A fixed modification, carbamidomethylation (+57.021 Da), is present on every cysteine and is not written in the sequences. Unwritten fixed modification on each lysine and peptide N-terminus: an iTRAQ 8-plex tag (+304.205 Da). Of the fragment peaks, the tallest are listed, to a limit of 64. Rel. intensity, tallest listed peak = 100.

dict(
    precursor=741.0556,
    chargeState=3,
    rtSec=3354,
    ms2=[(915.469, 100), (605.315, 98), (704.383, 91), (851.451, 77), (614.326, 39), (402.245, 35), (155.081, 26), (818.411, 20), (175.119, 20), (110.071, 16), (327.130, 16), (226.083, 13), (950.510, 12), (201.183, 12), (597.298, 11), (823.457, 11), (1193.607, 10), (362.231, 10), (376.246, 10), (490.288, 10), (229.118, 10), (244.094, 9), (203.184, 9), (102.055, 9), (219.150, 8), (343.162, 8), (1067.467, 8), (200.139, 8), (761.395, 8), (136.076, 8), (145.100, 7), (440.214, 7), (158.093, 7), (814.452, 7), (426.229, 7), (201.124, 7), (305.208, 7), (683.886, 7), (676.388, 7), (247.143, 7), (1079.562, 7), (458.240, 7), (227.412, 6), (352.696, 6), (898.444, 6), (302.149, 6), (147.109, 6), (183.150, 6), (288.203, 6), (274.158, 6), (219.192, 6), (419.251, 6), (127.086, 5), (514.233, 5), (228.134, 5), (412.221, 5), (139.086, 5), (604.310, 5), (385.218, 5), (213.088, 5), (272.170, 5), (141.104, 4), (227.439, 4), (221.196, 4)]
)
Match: GGADVFVENLPGFPDNIR [high, 99%]
Formula: C93[13C]7H153N26[15N]O30
Calculated mass: 2220.1482 Da
Precursor error: -1.4 ppm
Explained intensity: 81%
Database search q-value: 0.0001
Source protein: Adipocyte plasma membrane-associated protein (APMAP, A0A452EFA5)
Organism: Capra hircus
Neutral mass: 2220.145 Da
Fragment assignments: y8 (915.469); b4 (605.315); b5 (704.383); b6 (851.451); y5 (614.326); y3 (402.245); PG internal (155.081); y7 (818.411); y1 (175.119); PDN internal (327.130); EN-H2O internal (226.083); b7 (950.510); y5-NH3 (597.298); a6 (823.457); b9 (1193.607); b1 (362.231); b3 (490.288); VE internal (229.118); EN internal (244.094); immonium E (102.055); VF-CO internal (219.150); VEN internal (343.162); NL-CO internal (200.139); y6 (761.395); PDNI internal (440.214); y1-NH3 (158.093); VE-CO internal (201.124); a5 (676.388); VF internal (247.143); b8 (1079.562); y8 2+ (458.240); y8-NH3 (898.444); PGF internal (302.149); y2 (288.203); b2 (419.251); PG-CO internal (127.086); NL internal (228.134); y3-NH3 (385.218)

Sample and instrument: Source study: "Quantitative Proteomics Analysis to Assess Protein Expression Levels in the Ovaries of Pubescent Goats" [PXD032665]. The material is from Capra hircus. Recorded for this sample: strain: Anhui white goat; material: ovary; itraq mix: prepubertal and pubertal ovaries. The protease used was trypsin. Tandem mass spectra were obtained on Q Exactive HF.